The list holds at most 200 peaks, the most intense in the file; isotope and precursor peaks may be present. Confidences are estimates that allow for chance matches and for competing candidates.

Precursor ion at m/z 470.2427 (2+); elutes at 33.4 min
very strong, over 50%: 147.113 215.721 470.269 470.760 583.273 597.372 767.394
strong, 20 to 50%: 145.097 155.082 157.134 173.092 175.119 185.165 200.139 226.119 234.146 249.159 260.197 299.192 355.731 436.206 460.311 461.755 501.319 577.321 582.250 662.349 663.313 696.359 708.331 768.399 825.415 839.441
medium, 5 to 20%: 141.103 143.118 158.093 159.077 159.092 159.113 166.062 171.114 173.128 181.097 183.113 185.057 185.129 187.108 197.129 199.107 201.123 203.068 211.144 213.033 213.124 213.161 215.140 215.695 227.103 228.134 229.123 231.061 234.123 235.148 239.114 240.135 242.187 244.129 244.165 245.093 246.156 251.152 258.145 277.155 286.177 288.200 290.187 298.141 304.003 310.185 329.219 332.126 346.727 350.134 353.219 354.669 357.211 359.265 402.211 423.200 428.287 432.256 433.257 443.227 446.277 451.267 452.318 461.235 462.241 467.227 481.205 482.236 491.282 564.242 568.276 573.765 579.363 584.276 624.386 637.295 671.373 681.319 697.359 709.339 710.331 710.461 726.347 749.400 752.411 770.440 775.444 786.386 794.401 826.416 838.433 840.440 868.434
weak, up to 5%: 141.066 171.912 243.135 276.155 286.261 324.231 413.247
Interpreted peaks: 147.11 (y1 +K), 234.15 (y2 +S), 436.21 (y4 +SD), 583.27 (y5 +F), 696.36 (y6 +I), 767.39 (y7 +A), 868.43 (y8 +T), 173.09 (b2 +AT), 244.13 (b3 +A), 357.21 (b4 +I), 155.08 (b2-H2O), 226.12 (b3-H2O), 145.10 (a2), 329.22 (a4), 461.24 (parent-H2O++), 286.18 (internal TAI), 332.13 (internal FSD-H2O), 350.13 (internal FSD), 235.15 (y2 isotope), 584.28 (y5 isotope), 697.36 (y6 isotope), 768.40 (y7 isotope)
Peptide call: ATAIFSDSK
ID confidence: firm
Modified residues: none
Chemical formula: C41H66N10O15
Error: -0.1 ppm
Share of listed intensity explained: 28%
Protein: DUF4592 domain-containing protein (KIAA1210, A0AAA9TQM0)
Protein positions: 698-706
Observed mass: 938.471 Da
Residues the ladder does not order: S6-D7
Looks chimeric with: DDIHTVLK, 2+, precursor 470.76. Ions: 231.06 (b2), 260.20 (y2), 359.27 (y3), 460.31 (y4), 481.21 (b4), 582.25 (b5), 597.37 (y5), 681.32 (b6), 710.46 (y6), 794.40 (b7)

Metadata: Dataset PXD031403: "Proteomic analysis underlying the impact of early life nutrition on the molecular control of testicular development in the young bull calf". Sample origin: Bos taurus. Sample conditions: material: testes parenchyma. The enzyme used for digestion was trypsin. Which instrument and fragmentation? Q Exactive and HCD.